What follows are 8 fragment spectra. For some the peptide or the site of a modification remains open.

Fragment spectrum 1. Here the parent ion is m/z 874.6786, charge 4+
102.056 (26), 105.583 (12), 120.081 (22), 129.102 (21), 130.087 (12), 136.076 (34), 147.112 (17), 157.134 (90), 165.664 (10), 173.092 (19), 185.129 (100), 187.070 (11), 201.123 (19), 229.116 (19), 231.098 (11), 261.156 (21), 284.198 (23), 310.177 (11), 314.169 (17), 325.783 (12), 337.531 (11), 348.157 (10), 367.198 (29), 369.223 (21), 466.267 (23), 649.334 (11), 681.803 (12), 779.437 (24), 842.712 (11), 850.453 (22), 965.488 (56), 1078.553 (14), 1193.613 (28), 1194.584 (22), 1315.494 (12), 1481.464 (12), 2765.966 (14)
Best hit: LAETLSSYFHKPMHSVNC[+71.0371]SVDLDAEALVGYK
P(correct): 0.90
Protein's organism: Bacillus subtilis
Peak labels:
- immonium E, 102.056
- immonium F, 120.081
- y1-H2O, 129.102
- y1-NH3, 130.087
- immonium Y, 136.076
- y1, 147.112
- a2, 157.134
- b2, 185.129
- internal-DA, 187.070
- internal-LS, 201.123
- internal-DL, 229.116
- internal-ET, 231.098
- internal-ALV, 284.198
- y2, 310.177
- b3, 314.169
- y3, 367.198
- y4, 466.267
- y7, 779.437
- y8, 850.453
- y9, 965.488
- y11, 1193.613

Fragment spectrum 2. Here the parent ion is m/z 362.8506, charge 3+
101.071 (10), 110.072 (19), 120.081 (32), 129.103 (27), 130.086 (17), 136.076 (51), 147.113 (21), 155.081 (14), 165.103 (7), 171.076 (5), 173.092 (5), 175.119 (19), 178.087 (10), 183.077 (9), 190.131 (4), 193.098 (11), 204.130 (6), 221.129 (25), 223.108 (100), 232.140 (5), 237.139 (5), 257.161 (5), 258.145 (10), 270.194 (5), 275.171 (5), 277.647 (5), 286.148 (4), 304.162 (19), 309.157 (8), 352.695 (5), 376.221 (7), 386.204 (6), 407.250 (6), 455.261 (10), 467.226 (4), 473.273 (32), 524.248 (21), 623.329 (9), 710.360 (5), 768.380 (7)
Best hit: TFQSPQNHK
P(correct): 0.70
Also possible: none of these (0.30)
Peak labels:
- immonium Q, 101.071
- immonium H, 110.072
- immonium F, 120.081
- y1-H2O, 129.103
- y1-NH3, 130.086
- y1, 147.113
- a2, 221.129
- y5, 623.329
- y6, 710.360

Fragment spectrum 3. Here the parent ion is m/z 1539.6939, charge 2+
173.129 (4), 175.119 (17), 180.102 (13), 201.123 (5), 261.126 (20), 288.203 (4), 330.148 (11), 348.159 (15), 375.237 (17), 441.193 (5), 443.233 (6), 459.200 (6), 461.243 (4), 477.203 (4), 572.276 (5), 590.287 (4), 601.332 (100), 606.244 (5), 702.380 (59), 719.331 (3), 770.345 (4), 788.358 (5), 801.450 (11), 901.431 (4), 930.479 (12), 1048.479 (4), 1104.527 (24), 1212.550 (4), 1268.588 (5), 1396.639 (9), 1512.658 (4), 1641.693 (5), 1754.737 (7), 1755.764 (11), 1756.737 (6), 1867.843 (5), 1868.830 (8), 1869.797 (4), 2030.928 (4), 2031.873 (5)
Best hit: IM[+15.9949]SLEESLEYLNEDEYC[+71.0371]EVTPESIR
P(correct): 0.90
Protein's organism: Bacillus subtilis
Peak labels:
- internal-SL-CO, 173.129
- y1, 175.119
- internal-SL, 201.123
- b2, 261.126
- y2, 288.203
- b3-H2O, 330.148
- b3, 348.159
- y3, 375.237
- b4-H2O, 443.233
- b4, 461.243
- internal-M[+15.9949]SLE, 477.203
- b5-H2O, 572.276
- b5, 590.287
- y5, 601.332
- y6, 702.380
- b6, 719.331
- b7-H2O, 788.358
- y7, 801.450
- b8-H2O, 901.431
- y8, 930.479
- b9, 1048.479
- y9, 1104.527
- y11, 1396.639
- y14, 1754.737
- y15, 1867.843
- y16, 2030.928

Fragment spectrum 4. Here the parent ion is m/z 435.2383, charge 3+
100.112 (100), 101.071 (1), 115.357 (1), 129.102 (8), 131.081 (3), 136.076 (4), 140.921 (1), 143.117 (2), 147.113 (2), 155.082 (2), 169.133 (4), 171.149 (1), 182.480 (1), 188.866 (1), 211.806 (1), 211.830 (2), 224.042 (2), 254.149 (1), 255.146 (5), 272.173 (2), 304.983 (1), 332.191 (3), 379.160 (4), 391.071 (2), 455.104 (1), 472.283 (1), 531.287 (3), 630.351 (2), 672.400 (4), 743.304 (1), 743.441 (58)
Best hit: SAYGPVVVAQNAK
P(correct): 0.90
Calculated monoisotopic mass: 1302.6932 Da
Protein's organism: Bacillus subtilis
Peak labels:
- immonium Q, 101.071
- y1-H2O, 129.102
- a2, 131.081
- immonium Y, 136.076
- y1, 147.113
- y3, 332.191
- b4, 379.160
- y5, 531.287
- y6, 630.351

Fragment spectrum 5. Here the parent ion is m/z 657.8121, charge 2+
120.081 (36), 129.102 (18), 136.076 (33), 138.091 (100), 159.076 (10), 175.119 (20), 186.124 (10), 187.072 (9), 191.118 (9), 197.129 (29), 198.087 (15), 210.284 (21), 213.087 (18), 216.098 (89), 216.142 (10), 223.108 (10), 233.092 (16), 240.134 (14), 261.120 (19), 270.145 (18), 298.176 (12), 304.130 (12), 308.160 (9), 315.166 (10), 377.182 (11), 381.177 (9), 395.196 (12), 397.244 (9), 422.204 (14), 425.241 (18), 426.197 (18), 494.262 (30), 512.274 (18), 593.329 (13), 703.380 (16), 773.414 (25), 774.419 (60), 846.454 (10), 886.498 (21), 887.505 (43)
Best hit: LSFAC[+71.0371]SMDTLR
P(correct): 0.60
Also possible: none of these (0.40)
Peak labels:
- immonium F, 120.081
- y1, 175.119

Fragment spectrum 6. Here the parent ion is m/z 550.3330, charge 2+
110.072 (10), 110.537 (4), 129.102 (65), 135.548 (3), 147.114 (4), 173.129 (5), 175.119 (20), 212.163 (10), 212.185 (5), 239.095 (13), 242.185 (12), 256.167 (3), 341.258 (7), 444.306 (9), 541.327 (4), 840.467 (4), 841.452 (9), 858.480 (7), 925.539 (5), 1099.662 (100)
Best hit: KINDKNIVR
P(correct): 0.90
Calculated monoisotopic mass: 1098.6509 Da
Protein's organism: Bacillus subtilis
Peak labels:
- y1, 175.119
- b2, 242.185
- parent-H2O++, 541.327
- y7-H2O, 840.467
- y7-NH3, 841.452
- y7, 858.480
- b8, 925.539
- parent, 1099.662

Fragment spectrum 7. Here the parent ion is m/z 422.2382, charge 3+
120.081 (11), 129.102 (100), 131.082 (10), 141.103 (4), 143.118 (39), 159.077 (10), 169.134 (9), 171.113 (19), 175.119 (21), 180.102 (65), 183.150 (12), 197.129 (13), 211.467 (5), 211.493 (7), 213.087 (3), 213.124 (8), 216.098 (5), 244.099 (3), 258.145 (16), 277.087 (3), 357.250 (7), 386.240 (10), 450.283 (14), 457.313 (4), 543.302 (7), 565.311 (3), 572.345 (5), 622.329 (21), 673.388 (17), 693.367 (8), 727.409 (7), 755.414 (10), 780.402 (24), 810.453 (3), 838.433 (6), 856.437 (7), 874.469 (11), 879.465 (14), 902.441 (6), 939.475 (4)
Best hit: KSAVVSAGDFKR
P(correct): 0.99
Calculated monoisotopic mass: 1263.6935 Da
Protein's organism: Bacillus subtilis
Peak labels:
- immonium F, 120.081
- y1, 175.119
- internal-SAG, 216.098
- internal-SAV, 258.145
- b4, 386.240
- y3, 450.283
- y4, 565.311
- b6, 572.345
- y5, 622.329
- y6, 693.367
- y7, 780.402
- y8, 879.465

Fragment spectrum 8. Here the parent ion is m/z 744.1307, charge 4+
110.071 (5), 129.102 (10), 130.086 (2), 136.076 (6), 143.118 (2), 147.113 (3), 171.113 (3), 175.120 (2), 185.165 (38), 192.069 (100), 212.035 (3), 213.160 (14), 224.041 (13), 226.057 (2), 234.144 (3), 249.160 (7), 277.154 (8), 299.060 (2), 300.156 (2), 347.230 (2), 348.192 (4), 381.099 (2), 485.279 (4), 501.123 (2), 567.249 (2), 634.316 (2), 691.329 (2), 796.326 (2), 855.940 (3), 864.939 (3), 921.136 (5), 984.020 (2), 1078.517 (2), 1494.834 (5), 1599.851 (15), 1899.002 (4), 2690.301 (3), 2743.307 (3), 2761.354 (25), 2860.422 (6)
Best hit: IVAGATHENDAGLDDLRVTAGGQHEVLSK
P(correct): 0.90
Calculated monoisotopic mass: 2972.4952 Da
Protein's organism: Bacillus subtilis
Peak labels:
- immonium H, 110.071
- y1-H2O, 129.102
- y1-NH3, 130.086
- y1, 147.113
- a2, 185.165
- b2, 213.160
- y2, 234.144
- y3, 347.230
- y6-NH3++, 348.192
- y14, 1494.834
- y26, 2690.301
- y27-H2O, 2743.307
- y27, 2761.354
- y28, 2860.422

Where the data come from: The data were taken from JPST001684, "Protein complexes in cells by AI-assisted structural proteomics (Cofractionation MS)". Sample: Bacillus subtilis subsp. subtilis str. 168. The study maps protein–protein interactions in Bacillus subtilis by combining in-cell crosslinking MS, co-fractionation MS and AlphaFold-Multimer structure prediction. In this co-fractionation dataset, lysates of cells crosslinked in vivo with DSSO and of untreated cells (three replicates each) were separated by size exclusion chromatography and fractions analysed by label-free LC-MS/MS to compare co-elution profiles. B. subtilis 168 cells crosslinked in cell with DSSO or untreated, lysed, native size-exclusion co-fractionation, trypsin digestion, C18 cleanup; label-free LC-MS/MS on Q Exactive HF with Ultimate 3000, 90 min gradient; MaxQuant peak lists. The digesting enzyme was trypsin.